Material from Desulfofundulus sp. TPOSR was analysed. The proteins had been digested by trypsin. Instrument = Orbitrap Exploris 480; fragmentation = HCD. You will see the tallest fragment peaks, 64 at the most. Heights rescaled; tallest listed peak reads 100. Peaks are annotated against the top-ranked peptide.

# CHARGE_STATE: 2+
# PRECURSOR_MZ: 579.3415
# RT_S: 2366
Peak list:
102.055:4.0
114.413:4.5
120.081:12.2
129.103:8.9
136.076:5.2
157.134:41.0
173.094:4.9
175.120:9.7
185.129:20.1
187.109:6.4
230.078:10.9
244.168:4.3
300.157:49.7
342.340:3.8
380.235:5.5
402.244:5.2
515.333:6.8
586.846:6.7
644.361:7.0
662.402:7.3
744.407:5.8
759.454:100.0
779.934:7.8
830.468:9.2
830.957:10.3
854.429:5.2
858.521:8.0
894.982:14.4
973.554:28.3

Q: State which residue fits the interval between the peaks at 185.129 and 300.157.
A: A residue mass of 115.027, that of aspartate (D), matches the observed gap of 115.028.

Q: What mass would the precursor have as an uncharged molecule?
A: Neutral mass: 1156.668 Da; formula: (m/z − 1.00728) × 2.

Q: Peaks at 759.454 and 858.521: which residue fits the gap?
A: Gap of 99.067 observed, consistent with residue mass 99.068 for valine (V).

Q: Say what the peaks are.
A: 175.12: y1 +R, 402.24: y3 +LN, 515.33: y4 +L, 662.40: y5 +F, 759.45: y6 +P, 380.24: y6^2, 858.52: y7 +V, 973.55: y8 +D, 185.13: b2 +AI, 300.16: b3 +D, 157.13: a2, 120.08: imm(F)

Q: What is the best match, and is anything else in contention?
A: AIDVPFLLNR
Assignment confidence: 99%